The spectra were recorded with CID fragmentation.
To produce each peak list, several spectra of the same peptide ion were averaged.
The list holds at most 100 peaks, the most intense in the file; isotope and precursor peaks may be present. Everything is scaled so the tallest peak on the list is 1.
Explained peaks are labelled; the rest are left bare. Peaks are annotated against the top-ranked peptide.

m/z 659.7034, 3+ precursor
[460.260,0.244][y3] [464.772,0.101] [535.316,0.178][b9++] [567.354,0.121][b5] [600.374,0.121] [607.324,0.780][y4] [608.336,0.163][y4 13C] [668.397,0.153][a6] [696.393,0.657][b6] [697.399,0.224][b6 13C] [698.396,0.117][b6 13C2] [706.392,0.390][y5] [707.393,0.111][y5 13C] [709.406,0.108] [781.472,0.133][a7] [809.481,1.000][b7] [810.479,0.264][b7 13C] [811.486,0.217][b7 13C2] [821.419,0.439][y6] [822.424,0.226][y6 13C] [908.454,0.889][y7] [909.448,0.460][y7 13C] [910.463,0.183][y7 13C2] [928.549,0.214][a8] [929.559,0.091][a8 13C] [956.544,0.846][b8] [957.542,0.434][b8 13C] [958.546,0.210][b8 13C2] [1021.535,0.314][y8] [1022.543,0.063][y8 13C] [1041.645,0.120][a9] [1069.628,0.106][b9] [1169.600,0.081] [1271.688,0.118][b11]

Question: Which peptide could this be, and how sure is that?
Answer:
1. SIRPLEIFLSDVFWVR [0.99]

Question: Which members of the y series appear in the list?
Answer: y3, y4, y5, y6, y7 and y8.

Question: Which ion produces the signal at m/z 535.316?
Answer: Assignment for m/z 535.316: b9++, i.e. the first 9 residues (SIRPLEIFL), charge 2+.

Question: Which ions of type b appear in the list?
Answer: b5, b6, b7, b8, b9 and b11.